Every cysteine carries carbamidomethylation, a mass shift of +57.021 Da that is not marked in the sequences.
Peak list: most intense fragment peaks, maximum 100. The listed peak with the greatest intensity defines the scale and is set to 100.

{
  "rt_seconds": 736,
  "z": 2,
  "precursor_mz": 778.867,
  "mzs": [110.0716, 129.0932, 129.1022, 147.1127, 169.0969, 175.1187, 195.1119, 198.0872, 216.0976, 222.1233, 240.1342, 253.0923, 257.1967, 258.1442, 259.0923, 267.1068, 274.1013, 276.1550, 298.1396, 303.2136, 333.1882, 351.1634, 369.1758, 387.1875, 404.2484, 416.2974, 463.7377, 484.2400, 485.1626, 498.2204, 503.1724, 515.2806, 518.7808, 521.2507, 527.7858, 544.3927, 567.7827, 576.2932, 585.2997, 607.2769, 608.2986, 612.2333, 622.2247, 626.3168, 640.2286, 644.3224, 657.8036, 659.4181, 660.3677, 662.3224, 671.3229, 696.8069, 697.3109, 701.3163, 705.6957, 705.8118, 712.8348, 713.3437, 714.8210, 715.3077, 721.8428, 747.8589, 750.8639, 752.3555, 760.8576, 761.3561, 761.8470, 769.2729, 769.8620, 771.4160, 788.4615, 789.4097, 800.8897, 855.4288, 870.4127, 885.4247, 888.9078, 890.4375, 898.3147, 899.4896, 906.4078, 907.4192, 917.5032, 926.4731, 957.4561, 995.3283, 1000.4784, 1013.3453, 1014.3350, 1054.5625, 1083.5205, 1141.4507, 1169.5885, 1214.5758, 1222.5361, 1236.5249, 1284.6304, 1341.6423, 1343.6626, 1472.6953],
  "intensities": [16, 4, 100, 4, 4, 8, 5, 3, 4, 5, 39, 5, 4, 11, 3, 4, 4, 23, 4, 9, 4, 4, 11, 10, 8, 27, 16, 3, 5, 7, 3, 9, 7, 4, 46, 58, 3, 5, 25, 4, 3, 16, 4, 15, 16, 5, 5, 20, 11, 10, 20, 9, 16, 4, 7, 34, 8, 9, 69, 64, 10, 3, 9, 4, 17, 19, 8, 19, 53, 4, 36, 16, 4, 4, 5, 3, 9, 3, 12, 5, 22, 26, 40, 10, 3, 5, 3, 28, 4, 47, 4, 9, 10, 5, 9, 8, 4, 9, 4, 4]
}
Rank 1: GGTGDDHEEDKLRK 0.99
Share of listed intensity explained: 54% | Backbone bonds with an ion: 11 of 13 | Protein's organism: Mytilus edulis | Order taken from the database: G4-D5
Assignments:
110.0716 → immonium H
129.1022 → y1-18
147.1127 → y1
198.0872 → b3-18
216.0976 → b3
253.0923 → int. DH
259.0923 → int. EE
267.1068 → int. HE
274.1013 → int. TGD
303.2136 → y2
416.2974 → y3
485.1626 → b6-18
503.1724 → b6
518.7808 → y8-18^2
527.7858 → y8^2
544.3927 → y4
576.2932 → y9-18^2
585.2997 → y9^2
612.2333 → a7
622.2247 → b7-18
640.2286 → b7
659.4181 → y5
662.3224 → y11-18^2
671.3229 → y11^2
696.8069 → b13-18^2
705.8118 → b13^2
712.8348 → y12-18^2
721.8428 → y12^2
769.2729 → b8
769.8620 → prec-18^2
788.4615 → y6
898.3147 → b9
899.4896 → y7-18
917.5032 → y7
995.3283 → b10-18
1013.3453 → b10
1054.5625 → y8
1169.5885 → y9
1341.6423 → y11

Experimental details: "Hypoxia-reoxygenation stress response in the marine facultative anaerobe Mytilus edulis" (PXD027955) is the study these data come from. The specimen is from Mytilus edulis. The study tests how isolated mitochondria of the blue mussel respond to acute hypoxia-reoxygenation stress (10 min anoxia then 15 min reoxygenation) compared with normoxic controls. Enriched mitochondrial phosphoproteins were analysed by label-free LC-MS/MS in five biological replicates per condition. Sample details: material: digestive gland mitochondria; extract: phosphoprotein enrichment; treatment: normoxic control. Cleaved with trypsin. Recorded on Q Exactive.